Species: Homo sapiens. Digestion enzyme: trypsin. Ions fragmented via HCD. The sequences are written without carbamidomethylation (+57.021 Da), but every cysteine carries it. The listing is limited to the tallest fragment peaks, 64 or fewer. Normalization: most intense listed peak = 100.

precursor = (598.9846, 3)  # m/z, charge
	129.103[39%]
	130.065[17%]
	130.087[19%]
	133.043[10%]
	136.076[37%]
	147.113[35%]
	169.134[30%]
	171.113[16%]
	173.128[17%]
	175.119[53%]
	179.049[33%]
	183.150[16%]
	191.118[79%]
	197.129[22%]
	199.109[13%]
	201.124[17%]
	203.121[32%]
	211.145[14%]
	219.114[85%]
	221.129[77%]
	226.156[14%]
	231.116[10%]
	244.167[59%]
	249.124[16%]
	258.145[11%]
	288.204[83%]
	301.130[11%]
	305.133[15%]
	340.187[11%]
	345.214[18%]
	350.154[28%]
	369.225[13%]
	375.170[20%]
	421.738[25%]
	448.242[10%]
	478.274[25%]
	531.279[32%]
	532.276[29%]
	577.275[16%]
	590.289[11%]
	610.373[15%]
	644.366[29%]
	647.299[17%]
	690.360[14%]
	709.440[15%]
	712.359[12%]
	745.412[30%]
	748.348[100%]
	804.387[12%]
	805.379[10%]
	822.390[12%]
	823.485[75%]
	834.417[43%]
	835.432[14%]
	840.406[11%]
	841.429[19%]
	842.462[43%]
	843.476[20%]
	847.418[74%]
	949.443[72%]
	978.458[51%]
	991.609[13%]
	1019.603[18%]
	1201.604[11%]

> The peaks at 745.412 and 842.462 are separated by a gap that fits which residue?
That is a gap of 97.050, so it matches proline (P) (residue mass 97.053).

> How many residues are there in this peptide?
The peptide is 17 residues long.

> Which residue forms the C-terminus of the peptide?
Lysine (K).

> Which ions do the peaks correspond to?
147.113 y1, 244.167 y2, 345.214 y3, 531.279 y5, 644.366 y6, 745.412 y7, 842.462 y8, 421.738 y8^2, 1201.604 y12, 841.429 y16^2, 211.145 b2, 129.103 y1-18, 130.087 y1-17, 226.156 y2-18, 834.417 b8-18, 183.150 a2

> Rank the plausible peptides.
IPVFHNGSTPTLGETPK (confident)

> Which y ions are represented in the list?
y1, y2, y3, y5, y6, y7, y8, y12 and y16.

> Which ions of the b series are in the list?
b2.

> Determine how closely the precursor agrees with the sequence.
The calculated m/z is 598.9843, so the error is +0.4 ppm.